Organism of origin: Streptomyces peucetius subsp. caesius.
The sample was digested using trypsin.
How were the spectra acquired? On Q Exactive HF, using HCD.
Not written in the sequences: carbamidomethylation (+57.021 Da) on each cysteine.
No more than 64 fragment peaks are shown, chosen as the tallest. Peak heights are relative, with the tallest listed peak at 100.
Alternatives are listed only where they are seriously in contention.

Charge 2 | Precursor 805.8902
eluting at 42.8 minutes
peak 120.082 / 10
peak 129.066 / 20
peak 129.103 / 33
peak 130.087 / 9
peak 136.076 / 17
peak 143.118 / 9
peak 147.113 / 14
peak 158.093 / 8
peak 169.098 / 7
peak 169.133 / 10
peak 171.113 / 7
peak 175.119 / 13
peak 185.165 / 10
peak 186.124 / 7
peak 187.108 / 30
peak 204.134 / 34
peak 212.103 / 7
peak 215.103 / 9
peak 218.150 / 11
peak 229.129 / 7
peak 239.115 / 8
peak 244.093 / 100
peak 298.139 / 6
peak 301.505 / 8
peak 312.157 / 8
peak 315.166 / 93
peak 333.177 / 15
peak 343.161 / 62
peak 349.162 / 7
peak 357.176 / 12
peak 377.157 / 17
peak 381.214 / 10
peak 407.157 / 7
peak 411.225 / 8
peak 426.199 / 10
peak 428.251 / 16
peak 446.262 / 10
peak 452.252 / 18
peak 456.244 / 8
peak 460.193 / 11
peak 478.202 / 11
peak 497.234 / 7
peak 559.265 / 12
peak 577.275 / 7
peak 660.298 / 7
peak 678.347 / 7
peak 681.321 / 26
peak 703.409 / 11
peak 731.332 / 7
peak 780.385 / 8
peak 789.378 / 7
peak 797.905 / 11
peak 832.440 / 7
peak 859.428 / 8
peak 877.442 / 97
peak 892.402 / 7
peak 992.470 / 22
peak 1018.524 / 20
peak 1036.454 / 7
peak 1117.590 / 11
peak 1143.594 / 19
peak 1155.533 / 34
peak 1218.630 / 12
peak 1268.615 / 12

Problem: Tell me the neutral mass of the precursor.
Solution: 1609.766 Da [(m/z − 1.00728) × 2].

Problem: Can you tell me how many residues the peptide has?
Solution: Number of residues: 16.

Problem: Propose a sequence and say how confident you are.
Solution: GADVIYDPVGGDAYAK - high, 99%

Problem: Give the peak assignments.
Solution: 244.093 (b3) | 877.442 (y9) | 315.166 (a4) | 343.161 (b4) | 1155.533 (y11) | 129.103 (y1-H2O) | 187.108 (int DV-CO) | 681.321 (y7) | 992.470 (y10) | 129.066 (b2) | 452.252 (y4) | 136.076 (Imm-Y) | 428.251 (a5) | 147.113 (y1) | 1268.615 (y12) | 218.150 (y2) | 381.214 (y3) | 426.199 (int PVGGD) | 130.087 (y1-NH3) | 215.103 (int DV) | 312.157 (int DPV) | 456.244 (b5) | 859.428 (y9-H2O) | 780.385 (y8) | 497.234 (int PVGGDA) | 407.157 (int GDAY)

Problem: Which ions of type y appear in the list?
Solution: y1, y2, y3, y4, y7, y8, y9, y10, y11 and y12.

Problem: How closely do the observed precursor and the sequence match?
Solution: The computed m/z is 805.8885; the error is therefore +2.1 ppm.